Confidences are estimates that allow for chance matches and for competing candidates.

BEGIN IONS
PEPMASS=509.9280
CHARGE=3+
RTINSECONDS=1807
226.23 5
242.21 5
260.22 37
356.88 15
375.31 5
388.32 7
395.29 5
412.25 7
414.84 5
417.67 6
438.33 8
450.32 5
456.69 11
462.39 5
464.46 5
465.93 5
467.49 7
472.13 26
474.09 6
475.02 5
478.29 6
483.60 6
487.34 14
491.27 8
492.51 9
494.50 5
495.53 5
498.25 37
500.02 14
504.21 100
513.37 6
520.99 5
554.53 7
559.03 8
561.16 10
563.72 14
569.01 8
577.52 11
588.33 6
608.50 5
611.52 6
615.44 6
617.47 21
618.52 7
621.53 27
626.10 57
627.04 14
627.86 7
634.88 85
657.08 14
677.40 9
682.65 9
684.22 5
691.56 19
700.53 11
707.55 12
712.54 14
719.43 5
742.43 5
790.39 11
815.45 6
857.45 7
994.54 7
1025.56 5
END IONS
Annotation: {"504.21": "parent-H2O³⁺", "634.88": "b10²⁺", "626.10": "b10-H2O²⁺", "260.22": "y2", "498.25": "a4", "691.56": "b11²⁺", "456.69": "b7²⁺ or y11³⁺", "577.52": "b9²⁺", "559.03": "y9²⁺", "412.25": "b3", "513.37": "b8²⁺", "375.31": "y3", "242.21": "y2-H2O", "1025.56": "b8"}
Ranked matches:
- C[Carbamidomethyl]NHNTREIKDLK, probability 0.99
Modifications: carbamidomethylation on C1; Elemental formula: C62H106N22O21S; Error: -0.1 ppm; Protein: Troponin I, slow skeletal muscle (TNNI1, A0ABM5G6G3); Species: Pogona vitticeps; Measured neutral mass: 1526.762 Da; Stretches of unproven order: C1-H3, N4-I8

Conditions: The sample was obtained from Pogona vitticeps. The digestion used trypsin. The instrument in this experiment was Orbitrap Fusion Lumos. Expect fragment mass errors of up to 0.5 m/z.